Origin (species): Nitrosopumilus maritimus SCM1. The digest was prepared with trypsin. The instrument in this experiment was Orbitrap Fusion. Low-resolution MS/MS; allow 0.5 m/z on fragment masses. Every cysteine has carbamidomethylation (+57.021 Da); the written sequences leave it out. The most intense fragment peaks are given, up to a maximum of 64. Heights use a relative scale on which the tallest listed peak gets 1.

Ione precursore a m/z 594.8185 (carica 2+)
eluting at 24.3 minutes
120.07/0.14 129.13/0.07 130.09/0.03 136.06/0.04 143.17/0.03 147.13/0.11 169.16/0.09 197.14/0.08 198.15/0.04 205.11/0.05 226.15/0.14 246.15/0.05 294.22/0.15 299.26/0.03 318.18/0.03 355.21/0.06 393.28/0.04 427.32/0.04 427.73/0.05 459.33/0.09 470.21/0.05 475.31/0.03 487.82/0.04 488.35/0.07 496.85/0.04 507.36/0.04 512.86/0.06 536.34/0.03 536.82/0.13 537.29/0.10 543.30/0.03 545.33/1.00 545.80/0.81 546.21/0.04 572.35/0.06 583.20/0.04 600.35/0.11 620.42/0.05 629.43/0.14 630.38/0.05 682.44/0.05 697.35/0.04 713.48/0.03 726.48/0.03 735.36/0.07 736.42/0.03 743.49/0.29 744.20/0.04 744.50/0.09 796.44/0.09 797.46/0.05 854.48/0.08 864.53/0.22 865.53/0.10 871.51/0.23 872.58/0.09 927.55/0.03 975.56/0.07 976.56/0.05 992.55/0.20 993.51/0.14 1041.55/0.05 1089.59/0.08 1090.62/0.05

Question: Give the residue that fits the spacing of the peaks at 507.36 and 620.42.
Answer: With a residue mass of 113.08, leucine or isoleucine (L/I) matches the gap of 113.06.

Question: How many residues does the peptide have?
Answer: The peptide is 10 residues long.

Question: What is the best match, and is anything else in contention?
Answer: VPQEDLNVFK
Match confidence: 0.99

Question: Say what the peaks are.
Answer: 120.07: imm(F), 129.13: y1-H2O, 147.13: y1, 169.16: a2, 197.14: b2, 294.22: y2, 393.28: y3, 496.85: y8^2, 507.36: y4, 545.33: y9^2, 620.42: y5, 682.44: b6, 735.36: y6, 736.42: y6 13C, 796.44: b7, 797.46: b7 13C, 864.53: y7, 865.53: y7 13C, 975.56: y8-NH3, 976.56: y8-NH3 13C, 992.55: y8, 993.51: y8 13C, 1089.59: y9, 1090.62: y9 13C

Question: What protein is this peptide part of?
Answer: Multifunctional fusion protein (rpo1C, A9A460), residues 109 to 118.

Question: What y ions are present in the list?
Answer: y1, y2, y3, y4, y5, y6, y7, y8 and y9.